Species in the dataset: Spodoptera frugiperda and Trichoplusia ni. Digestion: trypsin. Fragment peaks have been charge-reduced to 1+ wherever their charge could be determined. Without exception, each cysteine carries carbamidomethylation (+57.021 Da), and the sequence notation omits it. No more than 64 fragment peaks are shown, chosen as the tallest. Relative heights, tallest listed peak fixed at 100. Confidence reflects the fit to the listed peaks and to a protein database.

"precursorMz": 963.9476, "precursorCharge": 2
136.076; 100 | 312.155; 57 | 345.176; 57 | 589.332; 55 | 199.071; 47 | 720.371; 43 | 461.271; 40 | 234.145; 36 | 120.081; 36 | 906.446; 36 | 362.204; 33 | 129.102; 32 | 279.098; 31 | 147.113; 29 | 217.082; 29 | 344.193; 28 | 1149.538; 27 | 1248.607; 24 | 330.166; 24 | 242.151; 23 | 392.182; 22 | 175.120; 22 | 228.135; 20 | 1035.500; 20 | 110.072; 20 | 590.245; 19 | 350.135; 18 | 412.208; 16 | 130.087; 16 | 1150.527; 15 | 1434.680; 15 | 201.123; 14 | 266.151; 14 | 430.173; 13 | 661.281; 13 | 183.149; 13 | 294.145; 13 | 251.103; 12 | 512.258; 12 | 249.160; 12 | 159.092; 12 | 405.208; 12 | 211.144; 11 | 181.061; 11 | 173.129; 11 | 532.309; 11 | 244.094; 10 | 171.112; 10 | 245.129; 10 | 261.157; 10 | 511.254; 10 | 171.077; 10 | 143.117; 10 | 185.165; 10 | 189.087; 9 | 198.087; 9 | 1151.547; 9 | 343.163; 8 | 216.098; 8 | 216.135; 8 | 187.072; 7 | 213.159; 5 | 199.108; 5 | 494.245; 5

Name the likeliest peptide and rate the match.
ESLYDAVNEWMGAVQSK
Est. probability: 0.99

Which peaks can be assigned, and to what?
136.076 = Imm-Y, 312.155 = b3-H2O, 345.176 = y3-NH3, 589.332 = y6, 199.071 = b2-H2O, 720.371 = y7, 461.271 = y4, 234.145 = y2, 906.446 = y8, 362.204 = y3, 129.102 = y1-H2O, 279.098 = internal YD, 147.113 = y1, 217.082 = b2, 344.193 = y3-H2O, 1149.538 = y10, 1248.607 = y11, 330.166 = b3, 392.182 = internal LYD, 228.135 = internal VQ, 1035.500 = y9, 590.245 = b5-H2O, 350.135 = internal YDA, 130.087 = y1-NH3, 1434.680 = y13, 201.123 = internal SL, 430.173 = internal NEW, 661.281 = b6-H2O, 251.103 = internal YD-CO, 159.092 = Imm-W, 173.129 = internal SL-CO, 532.309 = y5, 244.094 = internal NE, 171.112 = internal AV, 143.117 = internal AV-CO, 189.087 = a2, 198.087 = internal QS-H2O, 343.163 = internal VNE, 216.098 = internal QS, 216.135 = y2-H2O, 187.072 = internal DA

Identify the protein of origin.
Prostaglandin E synthase 2 (LOC118263298, A0A9R0EG13, Spodoptera frugiperda), residues 310 to 326; number of other genes with the same peptide: 1.